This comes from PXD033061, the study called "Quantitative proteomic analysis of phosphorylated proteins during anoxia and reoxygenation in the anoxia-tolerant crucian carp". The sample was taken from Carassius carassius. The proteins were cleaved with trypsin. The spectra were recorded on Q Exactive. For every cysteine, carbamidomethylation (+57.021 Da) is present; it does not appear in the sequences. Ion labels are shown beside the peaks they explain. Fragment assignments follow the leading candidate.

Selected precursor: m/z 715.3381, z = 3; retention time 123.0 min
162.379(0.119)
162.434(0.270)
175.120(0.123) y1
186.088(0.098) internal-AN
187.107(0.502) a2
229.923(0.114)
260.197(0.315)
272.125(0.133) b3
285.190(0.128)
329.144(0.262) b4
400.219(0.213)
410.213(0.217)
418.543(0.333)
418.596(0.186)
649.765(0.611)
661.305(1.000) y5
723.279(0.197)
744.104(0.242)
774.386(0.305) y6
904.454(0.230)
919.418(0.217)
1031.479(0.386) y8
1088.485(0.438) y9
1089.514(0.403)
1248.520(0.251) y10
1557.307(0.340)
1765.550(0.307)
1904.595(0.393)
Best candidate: DVGGVVLANACGPCIGQWDR 90%
Elemental formula: C90H142N28O29S2 | Monoisotopic mass: 2142.9939 Da | Intensity explained: 42% | Bonds covered: 8 of 19 | Observed mass: 2142.992 Da